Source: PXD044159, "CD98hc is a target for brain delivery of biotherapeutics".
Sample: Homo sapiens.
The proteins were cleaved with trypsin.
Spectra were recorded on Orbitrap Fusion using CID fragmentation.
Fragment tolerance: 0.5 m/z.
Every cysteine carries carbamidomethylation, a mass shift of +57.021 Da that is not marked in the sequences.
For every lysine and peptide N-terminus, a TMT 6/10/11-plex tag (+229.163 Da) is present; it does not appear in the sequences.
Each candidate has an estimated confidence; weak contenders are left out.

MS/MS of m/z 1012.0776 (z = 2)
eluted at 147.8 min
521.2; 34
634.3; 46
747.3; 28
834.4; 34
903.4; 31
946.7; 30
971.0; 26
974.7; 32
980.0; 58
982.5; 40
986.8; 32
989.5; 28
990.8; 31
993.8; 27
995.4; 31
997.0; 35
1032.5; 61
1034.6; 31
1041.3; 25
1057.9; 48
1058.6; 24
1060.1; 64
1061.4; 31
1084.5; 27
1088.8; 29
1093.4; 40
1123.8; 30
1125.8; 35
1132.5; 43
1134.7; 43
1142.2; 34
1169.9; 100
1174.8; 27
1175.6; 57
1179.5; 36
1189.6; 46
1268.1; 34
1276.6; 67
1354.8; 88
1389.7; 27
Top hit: YQLLSGASEELLNK
Reliability: 99%
Error: +0.2 ppm; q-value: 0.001; Taxon: Homo sapiens; Precursor neutral mass: 2022.141 Da
Explained peaks:
- 1276.6: y10
- 1189.6: y9
- 634.3: b3
- 1132.5: y8
- 834.4: b5
- 521.2: b2
- 1061.4: y7
- 747.3: b4
- 1389.7: y11